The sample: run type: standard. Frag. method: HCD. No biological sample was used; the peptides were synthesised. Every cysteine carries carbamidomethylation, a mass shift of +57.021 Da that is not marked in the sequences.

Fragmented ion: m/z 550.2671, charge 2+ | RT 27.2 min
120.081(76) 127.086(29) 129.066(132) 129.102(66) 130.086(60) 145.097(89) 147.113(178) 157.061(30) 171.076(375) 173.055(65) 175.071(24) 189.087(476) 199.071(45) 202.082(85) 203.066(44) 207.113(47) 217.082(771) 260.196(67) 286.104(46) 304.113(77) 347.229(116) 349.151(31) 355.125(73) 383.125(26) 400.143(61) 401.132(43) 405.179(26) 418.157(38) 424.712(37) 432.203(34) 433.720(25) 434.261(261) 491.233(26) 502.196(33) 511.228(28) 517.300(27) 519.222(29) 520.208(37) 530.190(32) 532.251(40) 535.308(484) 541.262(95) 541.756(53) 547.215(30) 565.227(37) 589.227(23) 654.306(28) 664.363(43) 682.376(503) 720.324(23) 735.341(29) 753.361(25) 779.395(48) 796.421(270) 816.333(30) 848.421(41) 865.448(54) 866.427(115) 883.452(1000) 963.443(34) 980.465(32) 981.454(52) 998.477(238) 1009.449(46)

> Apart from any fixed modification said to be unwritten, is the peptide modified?
The answer is no.

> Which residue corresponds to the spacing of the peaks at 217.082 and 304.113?
The separation is 87.031, consistent with serine (S) at residue mass 87.032.

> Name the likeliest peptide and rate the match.
TDSNFTSSLK
P(correct): 0.99
Lower-ranked matches: -

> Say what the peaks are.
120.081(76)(imm(F)) 127.086(29)(n/a) 129.066(132)(n/a) 129.102(66)(y1-H2O) 130.086(60)(y1-NH3) 145.097(89)(n/a) 147.113(178)(y1) 157.061(30)(internal-SS-H2O) 171.076(375)(n/a) 173.055(65)(n/a) 175.071(24)(internal-SS) 189.087(476)(a2) 199.071(45)(b2-H2O) 202.082(85)(internal-SN) 203.066(44)(internal-DS) 207.113(47)(n/a) 217.082(771)(b2) 260.196(67)(y2) 286.104(46)(b3-H2O) 304.113(77)(b3) 347.229(116)(y3) 349.151(31)(internal-SNF) 355.125(73)(n/a) 383.125(26)(n/a) 400.143(61)(b4-H2O) 401.132(43)(b4-NH3) 405.179(26)(n/a) 418.157(38)(b4) 424.712(37)(n/a) 432.203(34)(n/a) 433.720(25)(y8-NH3^2+) 434.261(261)(y4) 491.233(26)(y9-NH3^2+) 502.196(33)(n/a) 511.228(28)(n/a) 517.300(27)(y5-H2O) 519.222(29)(n/a) 520.208(37)(n/a) 530.190(32)(n/a) 532.251(40)(n/a) 535.308(484)(y5) 541.262(95)(prec-H2O^2+) 541.756(53)(prec-NH3^2+) 547.215(30)(b5-H2O) 565.227(37)(b5) 589.227(23)(n/a) 654.306(28)(n/a) 664.363(43)(y6-H2O) 682.376(503)(y6) 720.324(23)(n/a) 735.341(29)(n/a) 753.361(25)(n/a) 779.395(48)(y7-NH3) 796.421(270)(y7) 816.333(30)(n/a) 848.421(41)(n/a) 865.448(54)(y8-H2O) 866.427(115)(y8-NH3) 883.452(1000)(y8) 963.443(34)(n/a) 980.465(32)(y9-H2O) 981.454(52)(y9-NH3) 998.477(238)(y9) 1009.449(46)(n/a)

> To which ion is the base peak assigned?
You are looking at y8 at m/z 883.452, which corresponds to the last 8 residues (SNFTSSLK), charge 1+.

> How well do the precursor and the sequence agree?
Compared with the calculated m/z (550.2669), the error amounts to +0.3 ppm.

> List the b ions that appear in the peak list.
b2, b3, b4 and b5.